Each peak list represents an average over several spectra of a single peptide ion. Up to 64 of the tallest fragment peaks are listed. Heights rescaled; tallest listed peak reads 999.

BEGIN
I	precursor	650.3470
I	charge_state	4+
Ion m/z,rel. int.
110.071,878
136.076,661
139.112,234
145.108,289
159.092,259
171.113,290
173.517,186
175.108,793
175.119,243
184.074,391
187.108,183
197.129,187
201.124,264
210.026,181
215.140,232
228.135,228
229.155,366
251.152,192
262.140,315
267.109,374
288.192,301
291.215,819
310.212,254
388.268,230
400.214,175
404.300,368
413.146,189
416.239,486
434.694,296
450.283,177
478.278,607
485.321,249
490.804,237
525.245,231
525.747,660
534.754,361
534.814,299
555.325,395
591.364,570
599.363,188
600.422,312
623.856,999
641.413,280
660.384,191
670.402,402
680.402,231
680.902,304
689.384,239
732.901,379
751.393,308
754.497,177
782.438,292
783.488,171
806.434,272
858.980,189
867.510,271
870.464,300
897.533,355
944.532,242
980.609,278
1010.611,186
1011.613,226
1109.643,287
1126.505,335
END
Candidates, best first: {"(itraq4)-YGIIC(cam)MEDLIHEIYTVGK(itraq4)R": 0.99}
Molecular formula: C111[13C]6H188N28[15N]2O32S2
Calculated monoisotopic mass: 2597.3589 Da
Matched intensity: 37%
Peak labels:
imm H 110.071
imm Y 136.076
tag ion 145.108
y1 175.119
y9+++ 416.239
a3 450.283
b3 478.278
y7++ 490.804
y8++ 555.325
b4 591.364
y9++ 623.856
y10++ 680.402
y10++ isotope 680.902
b5 751.393
y13++ 858.980
y6 867.510
y7 980.609
y8 1109.643
b8 1126.505

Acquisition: Species: Plasmodium falciparum. Fragmentation | HCD.